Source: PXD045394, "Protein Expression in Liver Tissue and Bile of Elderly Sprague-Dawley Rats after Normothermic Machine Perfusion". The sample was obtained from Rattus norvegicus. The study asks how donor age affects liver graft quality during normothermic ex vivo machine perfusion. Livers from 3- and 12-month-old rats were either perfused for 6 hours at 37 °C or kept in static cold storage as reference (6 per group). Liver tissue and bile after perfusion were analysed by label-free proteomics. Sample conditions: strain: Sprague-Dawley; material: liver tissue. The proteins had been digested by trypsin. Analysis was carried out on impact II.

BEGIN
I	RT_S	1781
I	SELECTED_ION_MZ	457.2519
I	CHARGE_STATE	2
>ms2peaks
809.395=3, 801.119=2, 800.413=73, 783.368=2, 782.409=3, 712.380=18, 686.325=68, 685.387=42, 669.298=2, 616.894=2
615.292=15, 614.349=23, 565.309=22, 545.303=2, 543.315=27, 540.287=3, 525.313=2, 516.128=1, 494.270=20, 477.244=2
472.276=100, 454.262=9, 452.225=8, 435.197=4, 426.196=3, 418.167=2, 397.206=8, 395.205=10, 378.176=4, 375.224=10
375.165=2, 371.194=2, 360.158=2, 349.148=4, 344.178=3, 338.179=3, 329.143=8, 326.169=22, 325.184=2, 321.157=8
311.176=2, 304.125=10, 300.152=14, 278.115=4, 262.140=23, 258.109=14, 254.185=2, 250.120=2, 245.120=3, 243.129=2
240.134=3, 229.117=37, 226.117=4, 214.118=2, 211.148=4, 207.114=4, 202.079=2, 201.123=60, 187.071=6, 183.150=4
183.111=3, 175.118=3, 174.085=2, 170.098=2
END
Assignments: 262.140 is y2 +DK; 375.224 is y3 +L; 472.276 is y4 +P; 543.315 is y5 +A; 614.349 is y6 +A; 685.387 is y7 +A; 800.413 is y8 +D; 229.117 is b2 +ID; 300.152 is b3 +A; 371.194 is b4 +A; 454.262 is y4-H2O; 782.409 is y8-H2O; 201.123 is a2; 187.071 is DA internal; 214.118 is AAA internal; 240.134 is AAP internal; 258.109 is DAA internal; 326.169 is PLD internal; 329.143 is DAAA internal; 397.206 is APLD internal
First choice: IDAAAPLDK (confidence 99%)
Modified residues: none
Monoisotopic mass: 912.4916 Da
Share of listed intensity explained: 64%
Cleavages seen: 7 of 8
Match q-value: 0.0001
Neutral mass: 912.489 Da